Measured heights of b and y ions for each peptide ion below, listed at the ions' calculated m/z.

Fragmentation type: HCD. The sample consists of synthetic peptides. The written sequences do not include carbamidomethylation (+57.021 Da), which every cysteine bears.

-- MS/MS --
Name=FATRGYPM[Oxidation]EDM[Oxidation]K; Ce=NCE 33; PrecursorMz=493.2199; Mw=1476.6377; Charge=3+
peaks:
(147.113 0.28) <y1>
(219.113 0.22) <b2>
(238.634 0.01) <b4²⁺>
(267.145 0.01) <b5²⁺>
(294.148 0.90) <y2>
(320.160 0.02) <b3>
(348.677 0.06) <b6²⁺>
(391.657 0.53) <y6²⁺>
(397.203 0.18) <b7²⁺>
(409.175 0.16) <y3>
(470.721 0.05) <b8²⁺>
(476.262 0.07) <b4>
(533.283 0.16) <b5>
(535.242 0.01) <b9²⁺>
(538.218 0.24) <y4>
(579.750 0.02) <y9²⁺>
(630.273 0.45) <y10²⁺>
(665.792 0.52) <y11²⁺>
(685.253 0.14) <y5>
(696.346 1.00) <b6>
(782.306 0.21) <y6>
(940.435 0.03) <b8>
(1002.391 0.01) <y8>

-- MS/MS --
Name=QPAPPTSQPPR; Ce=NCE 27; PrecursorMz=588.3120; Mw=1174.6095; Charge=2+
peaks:
(175.119 0.01) <y1>
(226.119 0.04) <b2>
(272.172 0.03) <y2>
(297.156 0.09) <b3>
(369.224 0.32) <y3>
(391.711 0.04) <y7²⁺>
(394.208 0.01) <b4>
(440.238 1.00) <y8²⁺>
(475.756 0.10) <y9²⁺>
(497.283 0.04) <y4>
(524.283 0.02) <y10²⁺>
(584.315 0.12) <y5>
(679.341 0.01) <b7>
(685.363 0.05) <y6>
(782.416 0.28) <y7>
(807.400 0.01) <b8>
(879.468 0.23) <y8>
(950.505 0.15) <y9>
(1047.558 0.01) <y10>

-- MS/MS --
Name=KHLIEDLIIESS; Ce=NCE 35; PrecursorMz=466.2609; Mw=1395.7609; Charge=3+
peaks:
(106.050 1.00) <y1>
(193.082 0.79) <y2>
(246.668 0.01) <b4²⁺>
(266.161 0.11) <b2>
(311.190 0.03) <b5²⁺>
(322.124 0.02) <y3>
(368.703 0.18) <b6²⁺>
(379.245 0.18) <b3>
(425.245 0.34) <b7²⁺>
(481.787 0.13) <b8²⁺>
(492.329 0.10) <b4>
(538.329 0.02) <b9²⁺>
(602.850 0.01) <b10²⁺>
(621.372 0.06) <b5>
(736.399 0.16) <b6>
(849.483 0.53) <b7>
(962.567 0.48) <b8>
(1075.651 0.05) <b9>
(1204.694 0.01) <b10>

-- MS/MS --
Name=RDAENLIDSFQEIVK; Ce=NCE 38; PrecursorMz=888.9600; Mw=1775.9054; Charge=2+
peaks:
(147.113 0.50) <y1>
(246.181 0.40) <y2>
(272.135 0.11) <b2>
(343.172 0.02) <b3>
(359.265 0.12) <y3>
(406.717 0.18) <b7²⁺>
(464.230 0.07) <b8²⁺>
(472.215 0.15) <b4>
(488.308 0.08) <y4>
(507.746 0.08) <b9²⁺>
(581.280 0.01) <b10²⁺>
(586.258 0.27) <b5>
(616.366 0.04) <y5>
(645.310 0.02) <b11²⁺>
(699.342 0.63) <b6>
(709.831 0.11) <b12²⁺>
(763.435 0.01) <y6>
(812.426 0.50) <b7>
(850.467 0.04) <y7>
(927.453 1.00) <b8>
(965.494 0.02) <y8>
(1014.485 0.50) <b9>
(1078.578 0.01) <y9>
(1161.553 0.38) <b10>
(1289.612 0.20) <b11>
(1418.655 0.65) <b12>
(1531.739 0.09) <b13>
(1630.807 0.03) <b14>

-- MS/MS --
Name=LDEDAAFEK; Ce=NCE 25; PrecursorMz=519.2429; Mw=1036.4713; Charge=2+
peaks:
(147.113 0.06) <y1>
(229.118 0.83) <b2>
(276.155 0.08) <y2>
(283.153 0.01) <y5²⁺>
(358.161 0.10) <b3>
(405.187 0.02) <y7²⁺>
(423.224 0.14) <y3>
(462.701 0.02) <y8²⁺>
(473.188 0.05) <b4>
(494.261 0.15) <y4>
(544.225 0.02) <b5>
(565.298 0.23) <y5>
(615.262 0.02) <b6>
(680.325 0.34) <y6>
(762.330 0.01) <b7>
(809.368 1.00) <y7>
(891.373 0.01) <b8>
(924.395 0.85) <y8>

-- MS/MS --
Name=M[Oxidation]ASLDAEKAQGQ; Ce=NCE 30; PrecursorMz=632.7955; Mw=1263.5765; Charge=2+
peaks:
(147.076 0.15) <y1>
(204.098 0.24) <y2>
(219.080 1.00) <b2>
(306.112 0.26) <b3>
(332.156 0.06) <y3>
(403.194 0.05) <y4>
(419.196 0.04) <b4>
(467.221 0.01) <b9²⁺>
(531.289 0.19) <y5>
(534.223 0.09) <b5>
(559.761 0.01) <b11²⁺>
(605.260 0.03) <b6>
(660.331 0.17) <y6>
(731.368 0.28) <y7>
(734.303 0.04) <b7>
(846.395 0.48) <y8>
(862.398 0.01) <b8>
(933.435 0.06) <b9>
(959.479 0.26) <y9>
(1046.511 0.38) <y10>
(1061.493 0.08) <b10>
(1117.548 0.06) <y11>
(1118.515 0.05) <b11>

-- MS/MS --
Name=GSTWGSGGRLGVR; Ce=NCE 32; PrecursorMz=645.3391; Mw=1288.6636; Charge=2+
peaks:
(145.061 0.02) <b2>
(175.119 1.00) <y1>
(246.108 0.02) <b3>
(274.187 0.02) <y2>
(331.209 0.16) <y3>
(357.722 0.09) <y7²⁺>
(401.238 0.09) <y8²⁺>
(429.749 0.11) <y9²⁺>
(432.188 0.03) <b4>
(444.293 0.24) <y4>
(489.209 0.02) <b5>
(522.789 0.40) <y10²⁺>
(573.312 0.25) <y11²⁺>
(616.828 0.14) <y12²⁺>
(657.415 0.03) <y6>
(714.437 0.07) <y7>
(801.469 0.10) <y8>
(846.385 0.13) <b9>
(858.490 0.29) <y9>
(959.469 0.02) <b10>
(1016.491 0.02) <b11>
(1044.570 0.07) <y10>
(1115.559 0.43) <b12>

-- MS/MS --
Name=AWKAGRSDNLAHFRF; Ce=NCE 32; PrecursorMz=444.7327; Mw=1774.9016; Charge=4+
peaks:
(166.086 0.75) <y1>
(258.124 0.19) <b2>
(303.661 0.45) <y4²⁺>
(322.187 0.23) <y2>
(339.180 0.08) <y5²⁺>
(379.209 0.04) <b7²⁺>
(395.722 0.05) <y6²⁺>
(440.558 0.06) <y11³⁺>
(457.256 0.08) <b4>
(464.237 0.40) <y12³⁺>
(469.256 0.50) <y3>
(493.744 0.17) <b9²⁺>
(506.936 0.62) <y13³⁺>
(550.286 0.08) <b10²⁺>
(606.315 0.87) <y4>
(660.334 0.19) <y11²⁺>
(677.352 0.41) <y5>
(695.852 1.00) <y12²⁺>
(757.410 0.04) <b7>
(759.900 0.19) <y13²⁺>
(904.479 0.08) <y7>

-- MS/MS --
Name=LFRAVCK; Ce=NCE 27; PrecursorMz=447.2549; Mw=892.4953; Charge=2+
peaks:
(147.113 0.57) <y1>
(244.653 0.01) <b4²⁺>
(261.160 0.07) <b2>
(294.187 0.06) <b5²⁺>
(307.143 0.63) <y2>
(317.179 0.04) <y5²⁺>
(374.202 0.07) <b6²⁺>
(390.713 0.18) <y6²⁺>
(406.212 0.05) <y3>
(417.261 0.13) <b3>
(477.249 0.11) <y4>
(488.298 0.13) <b4>
(587.366 1.00) <b5>
(633.350 0.20) <y5>
(747.397 0.58) <b6>
(780.419 0.23) <y6>